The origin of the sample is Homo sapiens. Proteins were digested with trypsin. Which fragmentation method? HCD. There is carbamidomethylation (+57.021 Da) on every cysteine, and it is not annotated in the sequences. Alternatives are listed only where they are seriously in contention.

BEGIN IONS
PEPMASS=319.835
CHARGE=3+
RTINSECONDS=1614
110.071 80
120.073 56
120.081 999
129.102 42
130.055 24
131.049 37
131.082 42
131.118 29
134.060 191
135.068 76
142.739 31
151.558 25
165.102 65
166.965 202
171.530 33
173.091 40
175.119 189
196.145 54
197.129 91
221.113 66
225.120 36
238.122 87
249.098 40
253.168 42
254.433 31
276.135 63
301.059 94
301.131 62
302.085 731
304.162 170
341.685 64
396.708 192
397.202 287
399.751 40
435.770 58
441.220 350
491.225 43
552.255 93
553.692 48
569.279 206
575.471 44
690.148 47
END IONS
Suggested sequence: FQLQHER 99%
Chemical formula: C42H64N14O12 | Calculated mass: 956.4828 Da | Backbone bonds with an ion: 5 of 6 | Precursor neutral mass: 956.483 Da | Order not shown by the fragments: F1-Q2
Fragment annotation: {"110.07": "immonium H", "120.08": "immonium F", "175.12": "y1", "221.11": "y3^2", "276.14": "b2", "304.16": "y2", "341.69": "y5^2", "396.71": "y6-18^2", "397.20": "y6-17^2", "441.22": "y3", "552.26": "y4-17", "569.28": "y4"}